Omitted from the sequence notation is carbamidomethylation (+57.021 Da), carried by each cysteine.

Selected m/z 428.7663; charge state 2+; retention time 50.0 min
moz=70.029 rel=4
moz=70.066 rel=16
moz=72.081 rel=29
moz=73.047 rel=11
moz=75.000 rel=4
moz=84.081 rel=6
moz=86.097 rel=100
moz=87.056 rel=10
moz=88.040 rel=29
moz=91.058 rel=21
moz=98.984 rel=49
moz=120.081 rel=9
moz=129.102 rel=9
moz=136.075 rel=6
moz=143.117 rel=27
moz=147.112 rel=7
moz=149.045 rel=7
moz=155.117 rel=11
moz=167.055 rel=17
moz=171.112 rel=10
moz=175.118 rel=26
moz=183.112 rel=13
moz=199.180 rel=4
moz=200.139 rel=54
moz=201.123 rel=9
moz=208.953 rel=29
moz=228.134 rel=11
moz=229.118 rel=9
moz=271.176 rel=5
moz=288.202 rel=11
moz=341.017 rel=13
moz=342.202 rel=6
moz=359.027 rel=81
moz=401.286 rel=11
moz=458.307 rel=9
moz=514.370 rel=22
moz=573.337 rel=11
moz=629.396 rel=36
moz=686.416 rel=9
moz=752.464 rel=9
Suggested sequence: NLDLILR, probability 65%; alternatively NLDLLIR, probability 30%
These differ only by I and L, which have the same mass.
Fragment ions under the best match: 86.10 -> Imm-L/I, 200.14 -> a2, 629.40 -> y5, 88.04 -> Imm-D, 175.12 -> y1, 514.37 -> y4, 401.29 -> y3, 228.13 -> b2, 288.20 -> y2, 87.06 -> a1, 342.20 -> int. LDL, 271.18 -> y2-NH3

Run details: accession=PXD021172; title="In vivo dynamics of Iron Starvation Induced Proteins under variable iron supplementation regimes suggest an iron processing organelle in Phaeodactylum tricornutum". The sample comes from Phaeodactylum tricornutum. Sample conditions: material: cells. Enzyme: trypsin. Mass spectrometer: Q Exactive Plus.